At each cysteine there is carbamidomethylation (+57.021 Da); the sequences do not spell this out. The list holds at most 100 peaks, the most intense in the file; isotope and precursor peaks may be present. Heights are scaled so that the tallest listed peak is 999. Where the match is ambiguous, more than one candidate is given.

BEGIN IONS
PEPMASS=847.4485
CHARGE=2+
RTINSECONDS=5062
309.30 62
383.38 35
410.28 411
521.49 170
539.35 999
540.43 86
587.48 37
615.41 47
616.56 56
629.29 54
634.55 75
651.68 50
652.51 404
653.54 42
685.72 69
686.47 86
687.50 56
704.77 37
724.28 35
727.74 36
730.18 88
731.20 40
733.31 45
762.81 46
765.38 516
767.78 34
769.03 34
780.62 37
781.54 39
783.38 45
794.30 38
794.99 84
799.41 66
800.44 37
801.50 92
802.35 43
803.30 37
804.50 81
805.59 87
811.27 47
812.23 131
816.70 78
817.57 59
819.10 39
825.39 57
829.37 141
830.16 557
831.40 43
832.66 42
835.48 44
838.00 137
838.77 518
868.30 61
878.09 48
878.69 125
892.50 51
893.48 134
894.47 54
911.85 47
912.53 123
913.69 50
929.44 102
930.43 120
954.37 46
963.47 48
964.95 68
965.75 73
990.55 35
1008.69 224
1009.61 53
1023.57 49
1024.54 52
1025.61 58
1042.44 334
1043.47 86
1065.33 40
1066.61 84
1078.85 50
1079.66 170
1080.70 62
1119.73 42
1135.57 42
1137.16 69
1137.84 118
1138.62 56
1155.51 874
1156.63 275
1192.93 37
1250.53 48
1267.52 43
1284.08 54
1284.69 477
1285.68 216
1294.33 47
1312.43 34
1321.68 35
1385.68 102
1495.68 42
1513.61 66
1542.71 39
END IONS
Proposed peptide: CVLELADQILETQR[Label:13C(6)] (prob. 0.99)
Modifications: a heavy SILAC label on R14; Formula: C65[13C]6H122N20O25S; Calculated mass: 1692.8812 Da; Explained intensity: 61%; Bond coverage: 9 of 13; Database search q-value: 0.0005; Organism: Mus musculus
Identified fragments: y2 (309.30), y3 (410.28), y4 (539.35), y4 isotope (540.43), a5 (587.48), b5 (615.41), y5 (652.51), y5 isotope (653.54), b6 (686.47), y6 (765.38), b7-H2O (783.38), b7 (801.50), b7 isotope (802.35), parent-H2O 2+ (838.77), y7 (893.48), y7 isotope (894.47), b8-NH3 (912.53), b8-NH3 isotope (913.69), b8 (929.44), y8-H2O (990.55), y8 (1008.69), y8 isotope (1009.61), b9-H2O (1024.54), b9-NH3 (1025.61), b9 (1042.44), b9 isotope (1043.47), y9 (1079.66), y9 isotope (1080.70), b10 (1155.51), b10 isotope (1156.63), b11 (1284.69), b11 isotope (1285.68), y11 (1321.68), b12 (1385.68), b13-H2O (1495.68)

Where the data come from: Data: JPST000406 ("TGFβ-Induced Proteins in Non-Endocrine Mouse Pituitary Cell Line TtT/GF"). The origin of the sample is Mus musculus. Sample conditions: strain: TtT/GF; material: cultured cells; silac mix: vehicle (light) and SB431542 TGFβ receptor I inhibitor (heavy); fraction: fraction 3. enzyme=trypsin. MS/MS acquired on LTQ Orbitrap. Low-resolution MS/MS; allow 0.5 m/z on fragment masses.